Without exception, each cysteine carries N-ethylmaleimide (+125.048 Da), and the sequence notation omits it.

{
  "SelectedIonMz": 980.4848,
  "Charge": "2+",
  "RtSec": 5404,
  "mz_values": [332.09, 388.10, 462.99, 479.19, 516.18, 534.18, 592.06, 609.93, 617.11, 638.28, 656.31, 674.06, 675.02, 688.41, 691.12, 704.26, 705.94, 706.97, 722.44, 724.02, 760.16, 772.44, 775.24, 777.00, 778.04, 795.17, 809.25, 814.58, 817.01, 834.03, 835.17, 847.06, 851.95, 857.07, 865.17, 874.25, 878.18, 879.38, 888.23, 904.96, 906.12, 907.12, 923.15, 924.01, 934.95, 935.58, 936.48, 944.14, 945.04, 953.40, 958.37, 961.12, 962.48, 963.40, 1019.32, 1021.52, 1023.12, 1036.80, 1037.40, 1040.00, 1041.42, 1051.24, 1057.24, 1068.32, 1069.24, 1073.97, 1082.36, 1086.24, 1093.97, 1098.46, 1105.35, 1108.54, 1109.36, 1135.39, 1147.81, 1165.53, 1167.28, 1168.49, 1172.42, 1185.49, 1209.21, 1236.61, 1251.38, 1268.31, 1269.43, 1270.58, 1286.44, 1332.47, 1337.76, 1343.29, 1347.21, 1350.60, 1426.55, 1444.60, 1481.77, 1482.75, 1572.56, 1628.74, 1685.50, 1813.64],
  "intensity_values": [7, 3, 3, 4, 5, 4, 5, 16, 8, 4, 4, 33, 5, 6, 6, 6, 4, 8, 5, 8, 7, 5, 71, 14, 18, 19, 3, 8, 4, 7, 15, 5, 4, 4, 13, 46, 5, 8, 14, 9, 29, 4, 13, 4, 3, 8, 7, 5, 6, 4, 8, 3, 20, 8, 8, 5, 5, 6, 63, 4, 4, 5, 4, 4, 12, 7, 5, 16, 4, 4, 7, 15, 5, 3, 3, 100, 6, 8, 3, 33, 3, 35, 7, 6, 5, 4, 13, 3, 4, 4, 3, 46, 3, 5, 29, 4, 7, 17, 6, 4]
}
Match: SPFFMNAGAYVTGTQLQK
ID confidence: confident, 99%
PTMs: none
Calculated monoisotopic mass: 1958.9560 Da
Error: -0.5 ppm
Explained intensity: 73%
Bond coverage: 15 of 17
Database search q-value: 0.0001
Neutral mass: 1958.955 Da
Order taken from the database: S1-P2, L16-Q17
Peak annotations:
- 388.10: y3
- 516.18: y4
- 617.11: y5
- 674.06: y6
- 775.24: y7
- 874.25: y8
- 1037.40: y9
- 1108.54: y10
- 1165.53: y11
- 1236.61: y12
- 1350.60: y13
- 1481.77: y14
- 1628.74: y15
- 814.58: y15^2
- 888.23: y16^2
- 332.09: b3
- 479.19: b4
- 724.02: b6
- 795.17: b7
- 923.15: b9
- 1086.24: b10
- 1185.49: b11
- 1286.44: b12
- 1444.60: b14
- 1572.56: b15
- 1813.64: b17
- 656.31: y6-18
- 1019.32: y9-18
- 1332.47: y13-18
- 592.06: b5-18
- 777.00: b7-18
- 778.04: b7-17
- 835.17: b8-17
- 906.12: b9-17
- 1068.32: b10-18
- 1069.24: b10-17
- 1167.28: b11-18
- 1168.49: b11-17
- 1268.31: b12-18
- 1426.55: b14-18
- 609.93: b5 or y12-18^2
- 675.02: y6 13C
- 907.12: b9-17 13C
- 924.01: b9 13C
- 1109.36: y10 13C
- 1482.75: y14 13C

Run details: Proteins were subjected to digestion with trypsin. For these measurements the instrument was Orbitrap Fusion Lumos and fragmentation was done by CID. Low-resolution MS/MS; allow 0.5 m/z on fragment masses.